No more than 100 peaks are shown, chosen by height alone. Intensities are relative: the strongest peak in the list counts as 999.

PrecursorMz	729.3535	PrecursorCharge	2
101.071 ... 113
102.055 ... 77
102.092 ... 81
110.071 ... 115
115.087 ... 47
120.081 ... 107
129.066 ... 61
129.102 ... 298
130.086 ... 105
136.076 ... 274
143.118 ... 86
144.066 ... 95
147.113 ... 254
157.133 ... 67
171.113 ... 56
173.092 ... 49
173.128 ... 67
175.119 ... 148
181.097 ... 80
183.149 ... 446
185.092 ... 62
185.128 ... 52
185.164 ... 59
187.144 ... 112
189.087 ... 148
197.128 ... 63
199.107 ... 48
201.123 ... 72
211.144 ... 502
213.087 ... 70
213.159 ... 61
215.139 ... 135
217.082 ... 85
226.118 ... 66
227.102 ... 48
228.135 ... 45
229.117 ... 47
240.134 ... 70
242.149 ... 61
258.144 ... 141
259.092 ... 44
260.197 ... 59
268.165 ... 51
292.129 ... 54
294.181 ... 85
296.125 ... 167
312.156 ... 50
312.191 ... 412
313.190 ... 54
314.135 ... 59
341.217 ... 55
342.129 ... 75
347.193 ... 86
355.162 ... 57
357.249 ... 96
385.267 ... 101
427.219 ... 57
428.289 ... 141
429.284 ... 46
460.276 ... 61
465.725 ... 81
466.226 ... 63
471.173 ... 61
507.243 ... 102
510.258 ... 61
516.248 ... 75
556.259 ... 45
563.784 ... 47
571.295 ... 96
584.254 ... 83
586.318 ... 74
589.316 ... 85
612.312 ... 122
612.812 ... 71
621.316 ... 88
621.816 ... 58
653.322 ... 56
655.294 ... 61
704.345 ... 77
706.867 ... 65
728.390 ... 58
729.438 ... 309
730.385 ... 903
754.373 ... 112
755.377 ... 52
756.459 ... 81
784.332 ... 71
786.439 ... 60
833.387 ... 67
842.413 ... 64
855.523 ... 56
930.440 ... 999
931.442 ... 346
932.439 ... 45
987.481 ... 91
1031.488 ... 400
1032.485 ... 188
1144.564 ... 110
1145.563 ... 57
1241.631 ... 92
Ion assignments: 147.11 = y1 +K, 347.19 = y3 +AE, 460.28 = y4 +L, 589.32 = y5 +E, 704.35 = y6 +D, 833.39 = y7 +E, 930.44 = y8 +P, 465.73 = y8^2, 1031.49 = y9 +T, 516.25 = y9^2, 1144.56 = y10 +L, 1241.63 = y11 +P, 621.32 = y11^2, 217.08 = b2 +DT, 314.14 = b3 +P, 427.22 = b4 +L, 129.10 = y1-H2O, 130.09 = y1-NH3, 258.14 = y2-H2O, 507.24 = y9-H2O^2, 563.78 = y10-H2O^2, 612.31 = y11-H2O^2, 296.13 = b3-H2O, 510.26 = b5-H2O, 189.09 = a2, 294.18 = internal-TPL-H2O, 312.19 = internal-TPL, 342.13 = internal-PED, 471.17 = internal-PEDE, 584.25 = internal-PEDEL, 655.29 = internal-PEDELA, 102.06 = Imm-E, 466.23 = y8^2+i, 612.81 = y11-H2O^2+i, 621.82 = y11^2+i, 931.44 = y8+i, 932.44 = y8+2i, 1032.49 = y9+i, 1145.56 = y10+i
Proposed peptide: DTPLTPEDELAEK
Estimated confidence: very high, 99%
Other contenders: nothing close
PTMs: none; Formula: C62H100N14O26; Monoisotopic mass: 1456.6933 Da; Precursor error: -0.6 ppm; Bonds covered: 10 of 12; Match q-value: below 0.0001; Measured neutral mass: 1456.692 Da; Order not shown by the fragments: D1-T2, A11-E12

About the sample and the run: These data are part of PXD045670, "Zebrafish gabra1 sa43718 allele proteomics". Sample origin: Danio rerio. Recorded for this sample: material: whole brain homogenate. Digest: trypsin. The measurements were made on Q Exactive.